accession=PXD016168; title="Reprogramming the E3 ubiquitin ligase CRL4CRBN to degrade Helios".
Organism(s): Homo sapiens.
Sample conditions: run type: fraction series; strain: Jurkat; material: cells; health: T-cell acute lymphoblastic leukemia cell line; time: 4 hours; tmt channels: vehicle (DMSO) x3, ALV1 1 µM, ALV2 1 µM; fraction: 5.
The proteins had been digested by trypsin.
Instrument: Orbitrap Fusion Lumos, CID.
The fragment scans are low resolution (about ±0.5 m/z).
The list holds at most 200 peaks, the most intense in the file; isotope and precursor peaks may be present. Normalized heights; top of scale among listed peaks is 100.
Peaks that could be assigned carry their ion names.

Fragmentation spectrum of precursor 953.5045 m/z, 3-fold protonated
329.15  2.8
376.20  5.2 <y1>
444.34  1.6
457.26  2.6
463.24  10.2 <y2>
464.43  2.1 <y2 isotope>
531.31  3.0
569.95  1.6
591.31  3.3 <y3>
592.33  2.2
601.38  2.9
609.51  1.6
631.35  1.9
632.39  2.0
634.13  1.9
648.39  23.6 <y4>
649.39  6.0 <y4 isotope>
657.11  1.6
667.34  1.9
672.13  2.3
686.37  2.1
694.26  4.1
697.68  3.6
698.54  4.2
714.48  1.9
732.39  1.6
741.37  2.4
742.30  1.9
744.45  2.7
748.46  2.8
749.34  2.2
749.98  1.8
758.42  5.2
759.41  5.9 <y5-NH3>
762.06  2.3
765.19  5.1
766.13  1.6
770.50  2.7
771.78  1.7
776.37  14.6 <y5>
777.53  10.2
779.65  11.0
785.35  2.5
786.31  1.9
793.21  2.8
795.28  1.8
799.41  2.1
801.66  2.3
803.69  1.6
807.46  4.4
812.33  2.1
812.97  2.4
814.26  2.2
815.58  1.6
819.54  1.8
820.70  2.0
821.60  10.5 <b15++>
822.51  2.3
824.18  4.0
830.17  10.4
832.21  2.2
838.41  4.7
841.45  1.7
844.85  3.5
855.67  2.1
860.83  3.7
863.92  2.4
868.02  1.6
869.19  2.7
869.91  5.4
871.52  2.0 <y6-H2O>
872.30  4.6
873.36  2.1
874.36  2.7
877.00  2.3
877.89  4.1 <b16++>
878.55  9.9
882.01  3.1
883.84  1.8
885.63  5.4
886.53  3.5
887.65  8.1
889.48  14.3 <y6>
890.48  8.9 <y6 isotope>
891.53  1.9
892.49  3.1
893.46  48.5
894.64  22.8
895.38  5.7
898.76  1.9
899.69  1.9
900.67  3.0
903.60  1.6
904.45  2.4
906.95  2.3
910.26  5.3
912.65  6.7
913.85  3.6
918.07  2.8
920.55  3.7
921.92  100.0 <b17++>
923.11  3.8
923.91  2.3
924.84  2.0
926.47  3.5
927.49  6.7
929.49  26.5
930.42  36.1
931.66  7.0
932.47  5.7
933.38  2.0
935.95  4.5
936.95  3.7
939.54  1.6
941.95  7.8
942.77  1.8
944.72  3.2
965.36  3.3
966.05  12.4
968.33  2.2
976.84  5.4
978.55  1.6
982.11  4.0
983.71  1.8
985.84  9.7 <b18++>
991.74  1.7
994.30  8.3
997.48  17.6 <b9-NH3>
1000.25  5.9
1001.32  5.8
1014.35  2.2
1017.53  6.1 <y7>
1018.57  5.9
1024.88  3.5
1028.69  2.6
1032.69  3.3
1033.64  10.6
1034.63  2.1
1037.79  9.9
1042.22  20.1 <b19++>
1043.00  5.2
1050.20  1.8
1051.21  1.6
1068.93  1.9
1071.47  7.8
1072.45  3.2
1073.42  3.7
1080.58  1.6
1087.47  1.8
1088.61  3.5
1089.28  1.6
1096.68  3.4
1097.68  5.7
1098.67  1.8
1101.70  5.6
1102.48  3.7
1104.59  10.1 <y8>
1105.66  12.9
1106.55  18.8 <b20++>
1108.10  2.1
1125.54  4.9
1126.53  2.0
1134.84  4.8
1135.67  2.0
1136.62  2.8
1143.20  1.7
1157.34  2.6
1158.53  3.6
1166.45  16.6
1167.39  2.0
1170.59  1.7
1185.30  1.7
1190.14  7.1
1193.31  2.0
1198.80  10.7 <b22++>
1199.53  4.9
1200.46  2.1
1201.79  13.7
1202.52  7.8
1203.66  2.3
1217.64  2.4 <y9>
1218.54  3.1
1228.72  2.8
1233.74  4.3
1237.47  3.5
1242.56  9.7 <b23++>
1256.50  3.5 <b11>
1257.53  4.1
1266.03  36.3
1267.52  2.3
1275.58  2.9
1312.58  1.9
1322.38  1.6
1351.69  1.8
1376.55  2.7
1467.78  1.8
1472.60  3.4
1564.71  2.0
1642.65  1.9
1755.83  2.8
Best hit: SQGLSQLYHNQSQGLLSQLQGQSK[+229.1629]
Estimated confidence: confident
Close rivals: none close
Precursor error: +1.1 ppm
Intensity explained: 29%
Source protein: Eukaryotic translation initiation factor 4 gamma 2 (EIF4G2, P78344)
Position in protein: 432-455
Protein's organism: Homo sapiens
Precursor neutral mass: 2857.492 Da
Stretches of unproven order: S1-Q11, S12-L15